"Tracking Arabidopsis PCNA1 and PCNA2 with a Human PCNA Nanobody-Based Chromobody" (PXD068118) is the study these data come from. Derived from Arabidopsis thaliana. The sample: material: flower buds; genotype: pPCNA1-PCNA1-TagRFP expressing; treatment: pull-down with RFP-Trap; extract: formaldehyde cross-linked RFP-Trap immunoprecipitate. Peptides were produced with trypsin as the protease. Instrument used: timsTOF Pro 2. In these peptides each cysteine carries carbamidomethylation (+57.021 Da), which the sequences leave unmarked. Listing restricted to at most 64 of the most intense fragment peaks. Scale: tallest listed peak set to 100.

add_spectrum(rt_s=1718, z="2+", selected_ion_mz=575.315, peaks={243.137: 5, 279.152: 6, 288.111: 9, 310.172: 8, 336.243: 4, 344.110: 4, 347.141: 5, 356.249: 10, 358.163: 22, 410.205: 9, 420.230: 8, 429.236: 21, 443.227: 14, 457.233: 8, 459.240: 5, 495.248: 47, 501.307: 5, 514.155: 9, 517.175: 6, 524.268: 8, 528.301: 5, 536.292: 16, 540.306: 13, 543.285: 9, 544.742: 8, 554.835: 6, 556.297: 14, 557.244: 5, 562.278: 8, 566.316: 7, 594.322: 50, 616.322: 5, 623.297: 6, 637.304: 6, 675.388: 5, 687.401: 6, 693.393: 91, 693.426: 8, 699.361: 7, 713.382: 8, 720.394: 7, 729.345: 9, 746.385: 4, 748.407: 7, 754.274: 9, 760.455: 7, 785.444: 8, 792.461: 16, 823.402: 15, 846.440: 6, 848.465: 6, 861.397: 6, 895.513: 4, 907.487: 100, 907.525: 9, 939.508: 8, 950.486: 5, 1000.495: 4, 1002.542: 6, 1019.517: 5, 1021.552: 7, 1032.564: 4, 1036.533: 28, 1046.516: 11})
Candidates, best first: {"LEDVVVGQYK": "99%"}
Mods: none | Elemental formula: C52H84N12O17 | Intensity explained: 54% | Cleavages seen: 7 of 9 | Measured neutral mass: 1148.615 Da | Residues the ladder does not order: G7-Q8, Y9-K10
Peak annotations: y8 (907.487), y6 (693.393), y5 (594.322), y4 (495.248), y9 (1036.533), b3 (358.163), a4 (429.236), y7 (792.461), b5 (556.297), y2 (310.172), b4 (457.233), p-H2O^2 (566.316), a5 (528.301), y9-NH3 (1019.517), b2 (243.137)